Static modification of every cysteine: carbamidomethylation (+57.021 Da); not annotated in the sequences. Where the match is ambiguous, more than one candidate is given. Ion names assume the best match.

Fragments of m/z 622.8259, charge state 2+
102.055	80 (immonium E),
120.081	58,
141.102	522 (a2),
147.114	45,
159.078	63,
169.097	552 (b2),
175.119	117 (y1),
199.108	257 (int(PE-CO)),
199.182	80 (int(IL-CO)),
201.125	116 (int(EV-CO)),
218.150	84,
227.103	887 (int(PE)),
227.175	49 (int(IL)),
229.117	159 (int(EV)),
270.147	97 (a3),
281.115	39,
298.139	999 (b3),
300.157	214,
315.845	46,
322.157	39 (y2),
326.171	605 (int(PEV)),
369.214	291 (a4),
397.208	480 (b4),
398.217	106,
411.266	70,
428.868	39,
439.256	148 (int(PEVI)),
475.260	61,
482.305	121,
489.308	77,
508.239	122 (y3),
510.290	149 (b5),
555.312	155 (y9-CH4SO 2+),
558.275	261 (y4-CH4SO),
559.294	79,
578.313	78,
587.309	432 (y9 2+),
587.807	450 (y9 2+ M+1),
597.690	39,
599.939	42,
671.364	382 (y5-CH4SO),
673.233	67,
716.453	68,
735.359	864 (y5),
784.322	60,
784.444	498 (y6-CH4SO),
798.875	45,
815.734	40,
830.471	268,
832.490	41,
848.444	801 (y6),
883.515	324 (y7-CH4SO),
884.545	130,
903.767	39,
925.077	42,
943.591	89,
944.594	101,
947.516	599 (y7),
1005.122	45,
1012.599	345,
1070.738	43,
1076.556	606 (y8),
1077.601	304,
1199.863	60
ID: APEVILNWM[Oxidation]R 0.99
Formula: C56H89N15O15S
Calculated mass: 1243.6383 Da
Error: -0.9 ppm
Share of listed intensity explained: 78%
Taxon: Homo sapiens
Measured neutral mass: 1243.637 Da
Residues the ladder does not order: L6-N7

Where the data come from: Sample origin: Homo sapiens. Peptides were generated by digestion with trypsin. The method of fragmentation was HCD.